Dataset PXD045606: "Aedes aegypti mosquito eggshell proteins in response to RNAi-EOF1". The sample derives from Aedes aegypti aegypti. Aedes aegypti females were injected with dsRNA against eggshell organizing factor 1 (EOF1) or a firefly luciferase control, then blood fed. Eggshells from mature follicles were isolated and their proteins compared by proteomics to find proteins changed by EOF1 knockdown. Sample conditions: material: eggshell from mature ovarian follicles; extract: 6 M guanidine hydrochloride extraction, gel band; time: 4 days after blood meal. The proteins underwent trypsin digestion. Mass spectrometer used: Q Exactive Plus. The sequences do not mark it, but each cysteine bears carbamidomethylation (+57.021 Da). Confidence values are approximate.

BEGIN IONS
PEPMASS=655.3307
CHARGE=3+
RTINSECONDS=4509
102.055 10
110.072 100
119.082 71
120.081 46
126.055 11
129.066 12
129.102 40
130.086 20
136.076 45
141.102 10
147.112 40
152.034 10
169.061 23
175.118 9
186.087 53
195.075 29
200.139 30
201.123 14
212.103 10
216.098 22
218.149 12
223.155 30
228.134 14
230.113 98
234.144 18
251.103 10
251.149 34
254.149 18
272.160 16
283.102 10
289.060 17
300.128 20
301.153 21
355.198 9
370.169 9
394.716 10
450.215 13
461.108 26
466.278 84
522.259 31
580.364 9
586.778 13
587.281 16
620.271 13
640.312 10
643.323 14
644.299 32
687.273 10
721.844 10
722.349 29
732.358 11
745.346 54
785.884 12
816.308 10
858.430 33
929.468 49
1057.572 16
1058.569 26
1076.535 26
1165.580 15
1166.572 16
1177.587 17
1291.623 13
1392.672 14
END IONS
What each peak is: 147.112: y1 +K, 234.144: y2 +S, 450.215: y4 +SE, 587.281: y5 +H, 644.299: y6 +G, 745.346: y7 +T, 858.430: y8 +I, 929.468: y9 +A, 1076.535: y10 +F, 1177.587: y11 +T, 1291.623: y12 +N, 1392.672: y13 +T, 732.358: y14^2+ +A, 230.113: b2 +TQ, 301.153: b3 +A, 129.102: y1-18, 130.086: y1-17, 212.103: b2-18, 370.169: b4-18, 201.123: internal SL, 216.098: internal TN, 254.149: internal ASL-18, 272.160: internal ASL, 102.055: immonium E, 110.072: immonium H, 120.081: immonium F
Putative peptide: TQASLATNTFAITGHSESK (confident)
Modifications: none; Elemental formula: C83H134N24O31; Mass error: +2.8 ppm; Matched intensity: 48%; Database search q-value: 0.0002; Protein match: Transcription factor BTF3 (AaeL_AAEL012271, A6KWA6); Taxon: Aedes aegypti; Measured neutral mass: 1962.970 Da; Order not fixed by the main ion series: T1-Q2, S4-L5, S16-E17